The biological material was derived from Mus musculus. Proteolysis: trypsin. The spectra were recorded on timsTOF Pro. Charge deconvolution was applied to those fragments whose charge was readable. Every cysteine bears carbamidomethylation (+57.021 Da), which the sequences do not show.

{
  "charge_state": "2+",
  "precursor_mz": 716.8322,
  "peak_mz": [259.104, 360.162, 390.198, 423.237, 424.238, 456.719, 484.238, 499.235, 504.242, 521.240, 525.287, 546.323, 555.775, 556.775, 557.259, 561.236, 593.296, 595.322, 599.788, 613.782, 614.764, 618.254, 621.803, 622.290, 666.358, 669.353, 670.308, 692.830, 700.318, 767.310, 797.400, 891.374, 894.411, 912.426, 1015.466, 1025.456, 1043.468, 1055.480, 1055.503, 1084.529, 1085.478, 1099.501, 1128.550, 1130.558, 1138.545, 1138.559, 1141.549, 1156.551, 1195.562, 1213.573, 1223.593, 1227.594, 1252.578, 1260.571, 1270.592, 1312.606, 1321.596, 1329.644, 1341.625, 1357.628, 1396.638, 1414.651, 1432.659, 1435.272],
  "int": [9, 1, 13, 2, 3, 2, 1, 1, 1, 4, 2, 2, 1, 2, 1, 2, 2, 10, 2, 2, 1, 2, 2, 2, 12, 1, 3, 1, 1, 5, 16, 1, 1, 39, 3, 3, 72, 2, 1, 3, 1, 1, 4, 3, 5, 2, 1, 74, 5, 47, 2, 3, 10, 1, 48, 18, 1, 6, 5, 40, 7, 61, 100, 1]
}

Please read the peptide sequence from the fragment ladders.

The precursor at m/z 716.8322 with charge 2+ has a neutral mass of 1431.650 Da.

The y ions, taken from the C-terminus, build up from water plus a proton (19.018):
y? 390.198: +371.180 = residues left unassigned
y? 521.240: +131.042 = M
y? 767.310: +246.070 = a gap that may be D + M (this step gives no order)
y? 1260.571: +493.261 = residues left unassigned
Beyond the last y ion, up to the whole peptide (MH+): 172.09 = a gap that may be A + T (this step gives no order)

b series, reading in from the N-terminus, initial value a proton (1.007):
b? 423.237: +422.230 = residues left unassigned
b? 595.322: +172.085 = a gap that may be A + T (this step gives no order)
b? 666.358: +71.036 = A
b? 797.400: +131.042 = M
b? 912.426: +115.026 = D
b? 1043.468: +131.042 = M
b? 1156.551: +113.083 = L/I
b? 1213.573: +57.022 = G
b? 1270.592: +57.019 = G
b? 1357.628: +87.036 = S
Beyond the last b ion, up to the whole peptide (MH+, less water): 57.02 = G

From b 423.237, y 1260.571 and the neutral mass: 250.14 = a gap that may be H + L/I (this step gives no order)

So far the sequence reads <gap 172.09><gap 250.14><gap 172.085>AMDMLGGSG, with masses in place of the unread parts. Each L may be isoleucine.

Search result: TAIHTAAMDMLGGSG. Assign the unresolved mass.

- TA: calculated 172.085, observed 172.09
- IH: calculated 250.143, observed 250.14
- TA: calculated 172.085, observed 172.085
Calculated mass 1431.649 Da; observed 1431.650 Da.

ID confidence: 99%
Fragment matches: precursor = 1432.659, b11 = 1156.551, b10 = 1043.468, b13 = 1270.592, b12 = 1213.573, b14 = 1357.628, b9 = 912.426, b8 = 797.400, y5 = 390.198, b7 = 666.358, b13-H2O = 1252.578, b6 = 595.322, y4-H2O = 259.104, b11-H2O = 1138.545, y8 = 767.310, b12-H2O = 1195.562, a11 = 1128.550, y6 = 521.240, b10-H2O = 1025.456, a10 = 1015.466, b14-H2O^2 = 670.308, y7-H2O = 618.254, b4 = 423.237, b9^2 = 456.719, b9-H2O = 894.411, y13 = 1260.571, internal DML = 360.162, y10-H2O = 891.374